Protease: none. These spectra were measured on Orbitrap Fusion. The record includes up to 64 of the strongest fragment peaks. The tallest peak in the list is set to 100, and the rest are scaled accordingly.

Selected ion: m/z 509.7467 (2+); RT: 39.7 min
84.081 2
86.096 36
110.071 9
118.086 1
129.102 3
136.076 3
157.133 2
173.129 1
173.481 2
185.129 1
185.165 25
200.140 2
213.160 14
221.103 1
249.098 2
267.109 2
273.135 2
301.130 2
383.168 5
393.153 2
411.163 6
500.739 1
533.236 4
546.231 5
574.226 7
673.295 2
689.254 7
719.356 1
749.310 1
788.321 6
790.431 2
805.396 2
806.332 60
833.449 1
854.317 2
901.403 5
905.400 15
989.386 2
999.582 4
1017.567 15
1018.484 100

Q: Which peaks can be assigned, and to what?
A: y1 = 118.086, y4 = 533.236, y6 = 749.310, y7 = 806.332, y8 = 905.400, b2 = 213.160, b8 = 901.403, y7-H2O = 788.321, a2 = 185.165, precursor-H2O(2+) = 500.739, precursor = 1018.484, int. EH-H2O = 249.098, int. EH = 267.109, int. HY-CO = 273.135, int. HY = 301.130, int. GSEH = 411.163, imm(L/I) = 86.096, imm(H) = 110.071, imm(Y) = 136.076

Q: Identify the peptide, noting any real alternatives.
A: IVGSEHYDV (99%)

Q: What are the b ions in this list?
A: b2 and b8.